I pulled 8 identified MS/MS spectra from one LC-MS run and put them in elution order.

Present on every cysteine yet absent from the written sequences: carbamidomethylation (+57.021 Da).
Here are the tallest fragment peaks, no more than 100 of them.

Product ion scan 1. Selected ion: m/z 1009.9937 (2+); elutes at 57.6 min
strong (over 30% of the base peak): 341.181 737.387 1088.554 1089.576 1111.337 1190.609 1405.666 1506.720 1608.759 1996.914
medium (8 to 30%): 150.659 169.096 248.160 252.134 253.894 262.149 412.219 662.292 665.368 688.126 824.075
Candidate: PATAATTSETPAATANTVDTK
Estimated confidence: 0.90
Formula: C83H139N23O35
Share of listed intensity explained: 43%
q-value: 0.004
Neutral mass: 2017.973 Da
Residues whose order the peaks leave open: P1-A2, T3-A4, S8-T10, P11-D19, T20-K21
Peak identities: 169.096 b(2), 248.160 y(2), 252.134 b(3)-18, 341.181 b(4), 412.219 b(5), 1088.554 y(11), 1405.666 y(14), 1506.720 y(15)

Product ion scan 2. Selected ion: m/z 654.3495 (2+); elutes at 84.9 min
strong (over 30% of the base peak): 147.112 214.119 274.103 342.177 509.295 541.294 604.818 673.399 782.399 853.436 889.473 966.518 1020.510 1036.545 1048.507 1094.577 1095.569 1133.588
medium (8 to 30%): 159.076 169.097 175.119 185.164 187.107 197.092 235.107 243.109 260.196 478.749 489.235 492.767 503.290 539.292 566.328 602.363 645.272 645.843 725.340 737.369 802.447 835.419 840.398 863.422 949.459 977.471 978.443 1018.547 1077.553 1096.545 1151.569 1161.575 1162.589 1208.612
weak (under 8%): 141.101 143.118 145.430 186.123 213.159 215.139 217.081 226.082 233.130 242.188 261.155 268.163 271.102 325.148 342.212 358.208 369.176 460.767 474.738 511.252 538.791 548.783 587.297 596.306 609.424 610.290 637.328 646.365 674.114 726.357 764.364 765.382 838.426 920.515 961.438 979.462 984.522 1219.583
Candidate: VNQLASEVNALK with a sodium ion in place of a proton (+21.982 Da); the site is not settled
Estimated confidence: 0.90
Neutral mass: 1306.684 Da
Peak identities: 147.112 y(1), 186.123 a(2), 197.092 b(2)-17, 214.119 b(2), 260.196 y(2), 325.148 b(3)-17, 342.177 b(3), 538.791 y(10)-18^2+, 596.306 b(6)-17, 604.818 y(11)^2+, 645.843 parent-17^2+, 764.364 b(7), 765.382 y(7)-17, 782.399 y(7), 835.419 y(8)-18, 853.436 y(8), 863.422 b(8), 966.518 y(9), 977.471 b(9), 1020.510 a(10), 1048.507 b(10), 1077.553 y(10)-17, 1094.577 y(10), 1133.588 a(11), 1161.575 b(11), 1208.612 y(11)

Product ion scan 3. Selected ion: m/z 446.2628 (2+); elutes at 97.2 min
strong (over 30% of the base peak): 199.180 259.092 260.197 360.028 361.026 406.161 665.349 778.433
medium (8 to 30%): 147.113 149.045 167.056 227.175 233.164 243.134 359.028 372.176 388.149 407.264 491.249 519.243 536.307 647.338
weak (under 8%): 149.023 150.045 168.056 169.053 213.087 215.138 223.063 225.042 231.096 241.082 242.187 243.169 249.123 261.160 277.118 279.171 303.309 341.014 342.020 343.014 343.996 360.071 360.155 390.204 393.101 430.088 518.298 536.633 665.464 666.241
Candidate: IIEEFLK
Estimated confidence: 0.95
Formula: C43H70N8O12
Share of listed intensity explained: 75%
Neutral mass: 890.511 Da
Residues whose order the peaks leave open: none
Peak identities: 147.113 y(1), 199.180 a(2), 215.138 int(IE-28), 227.175 b(2), 231.096 int(EE-28), 233.164 int(FL-28), 241.082 int(EE-18), 242.187 y(2)-18, 243.134 int(IE), 243.169 y(2)-17, 249.123 int(EF-28), 259.092 int(EE), 260.197 y(2), 261.160 int(FL), 277.118 int(EF), 372.176 int(IEE), 388.149 int(EEF-18), 390.204 int(EFL), 406.161 int(EEF), 407.264 y(3), 518.298 y(4)-18, 519.243 int(IEEF), 536.307 y(4), 647.338 y(5)-18, 665.349 y(5), 778.433 y(6)

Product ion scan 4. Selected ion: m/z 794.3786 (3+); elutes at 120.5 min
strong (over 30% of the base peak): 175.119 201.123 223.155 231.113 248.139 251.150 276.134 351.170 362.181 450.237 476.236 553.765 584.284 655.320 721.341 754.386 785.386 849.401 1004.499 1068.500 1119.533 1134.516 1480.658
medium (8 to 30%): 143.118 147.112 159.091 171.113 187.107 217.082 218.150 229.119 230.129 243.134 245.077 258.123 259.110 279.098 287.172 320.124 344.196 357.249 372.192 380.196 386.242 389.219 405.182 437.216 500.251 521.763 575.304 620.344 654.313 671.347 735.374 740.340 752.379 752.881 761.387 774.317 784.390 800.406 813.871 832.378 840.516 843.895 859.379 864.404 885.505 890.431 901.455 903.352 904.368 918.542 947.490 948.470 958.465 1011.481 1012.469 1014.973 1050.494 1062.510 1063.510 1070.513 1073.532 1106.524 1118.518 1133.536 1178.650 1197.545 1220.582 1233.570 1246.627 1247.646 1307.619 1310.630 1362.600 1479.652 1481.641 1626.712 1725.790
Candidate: HIEFQVFGDSTGNVQHFFDR as its M+1 isotope
Estimated confidence: 0.99
Formula: C108H150N30O32
Share of listed intensity explained: 35%
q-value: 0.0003
Neutral mass: 2380.114 Da (M+1 peak)
Residues whose order the peaks leave open: H1-I2, F4-Q5, F18-D19
Peak identities: 175.119 y(1), 223.155 a(2), 251.150 b(2), 320.124 int(FGD), 362.181 b(3)-18, 380.196 b(3), 437.216 y(3), 584.284 y(4), 654.313 y(11)^2+, 655.320 b(5), 721.341 y(5), 740.340 y(13)^2+, 754.386 b(6), 813.871 y(14)^2+, 832.378 y(6)-17, 849.401 y(6), 901.455 b(7), 948.470 y(7), 958.465 b(8), 1062.510 y(8), 1063.510 y(8) isotope, 1119.533 y(9), 1220.582 y(10), 1307.619 y(11), 1479.652 y(13), 1480.658 y(13) isotope, 1626.712 y(14), 1725.790 y(15)

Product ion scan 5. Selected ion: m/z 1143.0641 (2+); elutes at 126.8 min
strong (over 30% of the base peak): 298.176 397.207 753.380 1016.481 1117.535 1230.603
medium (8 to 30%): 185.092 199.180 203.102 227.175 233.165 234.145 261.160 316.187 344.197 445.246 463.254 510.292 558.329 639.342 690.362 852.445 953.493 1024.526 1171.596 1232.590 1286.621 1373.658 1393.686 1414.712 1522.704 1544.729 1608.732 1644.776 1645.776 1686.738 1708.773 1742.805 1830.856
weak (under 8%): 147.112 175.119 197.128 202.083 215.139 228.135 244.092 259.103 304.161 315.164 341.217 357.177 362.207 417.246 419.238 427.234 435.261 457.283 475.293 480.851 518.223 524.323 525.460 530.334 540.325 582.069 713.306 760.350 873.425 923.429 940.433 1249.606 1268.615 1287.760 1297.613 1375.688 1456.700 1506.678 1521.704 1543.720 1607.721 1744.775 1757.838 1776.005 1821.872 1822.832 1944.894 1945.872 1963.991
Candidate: TTIFLTSM[+15.9949]SDFATVNEIYSK as its M+1 isotope
Estimated confidence: 0.90
Formula: C102H158N22O35S
Share of listed intensity explained: 52%
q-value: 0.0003
Neutral mass: 2284.114 Da (M+1 peak)
Residues whose order the peaks leave open: S7-M8
Peak identities: 147.112 y(1), 185.092 b(2)-18, 197.128 int(TI-18), 203.102 b(2), 215.139 int(TI), 233.165 int(IF-28), 234.145 y(2), 244.092 int(NE), 261.160 int(IF), 298.176 b(3)-18, 315.164 int(TVN), 316.187 b(3), 344.197 int(TIF-18), 357.177 int(NEI), 362.207 int(TIF), 397.207 y(3), 435.261 a(4), 445.246 b(4)-18, 463.254 b(4), 475.293 int(TIFL), 510.292 y(4), 558.329 b(5)-18, 753.380 y(6), 852.445 y(7), 953.493 y(8), 1024.526 y(9), 1171.596 y(10), 1268.615 y(11)-18, 1286.621 y(11), 1373.658 y(12), 1456.700 y(13)-64, 1543.720 y(14)-64, 1544.729 y(14)-64 isotope, 1607.721 y(14), 1608.732 y(14) isotope, 1644.776 y(15)-64, 1645.776 b(15), 1708.773 y(15), 1821.872 y(16)

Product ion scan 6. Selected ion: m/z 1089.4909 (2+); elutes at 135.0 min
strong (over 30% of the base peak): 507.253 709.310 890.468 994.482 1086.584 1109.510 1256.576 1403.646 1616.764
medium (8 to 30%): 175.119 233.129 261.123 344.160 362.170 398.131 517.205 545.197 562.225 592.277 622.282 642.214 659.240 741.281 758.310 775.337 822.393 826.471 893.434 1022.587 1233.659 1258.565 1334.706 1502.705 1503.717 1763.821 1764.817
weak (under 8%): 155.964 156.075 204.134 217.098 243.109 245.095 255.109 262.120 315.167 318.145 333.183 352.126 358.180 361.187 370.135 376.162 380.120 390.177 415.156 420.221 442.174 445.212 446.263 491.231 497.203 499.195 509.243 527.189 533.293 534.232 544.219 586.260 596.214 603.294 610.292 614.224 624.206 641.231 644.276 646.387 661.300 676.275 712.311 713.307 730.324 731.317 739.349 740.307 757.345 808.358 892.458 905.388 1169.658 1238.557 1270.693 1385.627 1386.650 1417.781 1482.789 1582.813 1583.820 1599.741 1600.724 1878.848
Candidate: GN[+0.9840]GANFNVFFDTALSDSSSAR
Estimated confidence: 0.90
Alternatives: GNGAN[+0.9840]FNVFFDTALSDSSSAR, 0.05
Too few site-determining ions to place the modification firmly.
Formula: C93H136N26O35
Share of listed intensity explained: 58%
Neutral mass: 2176.967 Da
Residues whose order the peaks leave open: G1-N5, S19-A20
Peak identities, taking the likeliest candidate: 175.119 y(1), 243.109 int(GAN), 262.120 int(NF), 333.183 y(3), 361.187 int(FNV), 376.162 int(NFN), 390.177 int(GANF), 398.131 b(5)-17, 415.156 b(5), 420.221 y(4), 507.253 y(5), 509.243 int(VFFD), 534.232 a(6), 544.219 b(6)-18, 545.197 b(6)-17, 562.225 b(6), 622.282 y(6), 659.240 b(7)-17, 676.275 b(7), 709.310 y(7), 758.310 b(8)-17, 775.337 b(8), 822.393 y(8), 893.434 y(9), 905.388 b(9)-17, 994.482 y(10), 1109.510 y(11), 1238.557 y(12)-18, 1256.576 y(12), 1385.627 y(13)-18, 1403.646 y(13), 1502.705 y(14), 1503.717 y(14) isotope, 1599.741 y(15)-17, 1616.764 y(15), 1763.821 y(16), 1764.817 y(16) isotope

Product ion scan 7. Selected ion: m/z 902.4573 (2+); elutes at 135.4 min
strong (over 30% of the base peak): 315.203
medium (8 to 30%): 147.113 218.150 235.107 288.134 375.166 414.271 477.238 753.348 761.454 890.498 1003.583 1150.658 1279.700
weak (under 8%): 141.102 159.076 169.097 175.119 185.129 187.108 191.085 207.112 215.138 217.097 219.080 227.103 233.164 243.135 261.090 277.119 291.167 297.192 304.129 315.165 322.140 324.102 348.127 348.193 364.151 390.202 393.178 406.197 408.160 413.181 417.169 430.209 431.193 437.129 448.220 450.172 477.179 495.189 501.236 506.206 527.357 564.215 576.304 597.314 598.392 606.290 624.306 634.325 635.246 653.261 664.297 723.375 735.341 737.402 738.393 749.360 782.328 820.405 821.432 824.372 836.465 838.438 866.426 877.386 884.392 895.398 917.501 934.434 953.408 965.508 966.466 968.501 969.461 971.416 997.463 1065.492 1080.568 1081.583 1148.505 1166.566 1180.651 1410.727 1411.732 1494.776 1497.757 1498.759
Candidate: ASFSMEFLEYAIVPAK as its M+1 isotope
Estimated confidence: 0.99
Formula: C85H127N17O24S
Share of listed intensity explained: 72%
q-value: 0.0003
Neutral mass: 1802.900 Da (M+1 peak)
Residues whose order the peaks leave open: none
Peak identities: 141.102 int(PA-28), 147.113 y(1), 159.076 b(2), 169.097 int(PA), 185.129 int(AI), 191.085 int(SM-28), 207.112 int(SF-28), 215.138 int(LE-28), 217.097 int(SF-18), 218.150 y(2), 219.080 int(SM), 235.107 int(SF), 243.135 int(LE), 261.090 int(ME), 277.119 int(EF), 288.134 b(3)-18, 297.192 y(3)-18, 304.129 int(SFS-18), 315.203 y(3), 322.140 int(SFS), 348.193 int(YAI), 364.151 int(EYA), 375.166 b(4)-18, 390.202 int(EFL), 393.178 b(4), 406.197 int(LEY), 408.160 int(MEF), 414.271 y(4), 477.238 int(LEYA), 495.189 int(FSME), 506.206 b(5)-18, 527.357 y(5), 598.392 y(6), 635.246 b(6)-18, 653.261 b(6), 761.454 y(7), 866.426 y(15)^2+, 890.498 y(8), 895.398 b(8)-18, 1003.583 y(9), 1150.658 y(10), 1279.700 y(11), 1410.727 y(12), 1411.732 y(12) isotope, 1497.757 y(13), 1498.759 y(13) isotope

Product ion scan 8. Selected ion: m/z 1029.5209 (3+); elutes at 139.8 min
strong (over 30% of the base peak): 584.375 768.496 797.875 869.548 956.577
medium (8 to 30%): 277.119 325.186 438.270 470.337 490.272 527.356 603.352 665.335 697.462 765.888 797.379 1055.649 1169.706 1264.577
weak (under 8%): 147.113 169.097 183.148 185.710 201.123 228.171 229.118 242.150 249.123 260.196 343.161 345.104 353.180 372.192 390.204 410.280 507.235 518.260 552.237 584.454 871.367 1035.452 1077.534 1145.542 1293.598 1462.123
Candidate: FELGAFLSTEYAENDDLNVSTAIGGPLIK as its M+2 isotope
Estimated confidence: 0.98
Formula: C139H214N32O47
Share of listed intensity explained: 73%
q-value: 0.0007
Neutral mass: 3085.541 Da (M+2 peak)
Residues whose order the peaks leave open: F1-E2, G4-A5, L7-L17, P26-L27
Peak identities: 147.113 y(1), 201.123 int(LS), 229.118 int(DL), 242.150 int(LGA), 249.123 a(2), 260.196 y(2), 277.119 b(2), 325.186 int(IGGP), 343.161 int(DLN), 345.104 int(NDD), 372.192 b(3)-18, 390.204 b(3), 470.337 y(4), 518.260 b(5), 527.356 y(5), 584.375 y(6), 665.335 b(6), 697.462 y(7), 768.496 y(8), 869.548 y(9), 956.577 y(10), 1055.649 y(11), 1077.534 b(10)-18, 1145.542 y(22)-17^2+, 1169.706 y(12)

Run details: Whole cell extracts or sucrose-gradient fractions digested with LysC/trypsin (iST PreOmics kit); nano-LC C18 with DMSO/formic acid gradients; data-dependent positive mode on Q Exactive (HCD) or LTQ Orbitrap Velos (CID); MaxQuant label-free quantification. Recorded for this sample: organism: Bdellovibrio bacteriovorus; material: cells; extract: whole cell extract; method: Q Exactive, HCD, 120 min gradient. Cleaved with trypsin. Which fragmentation method? HCD.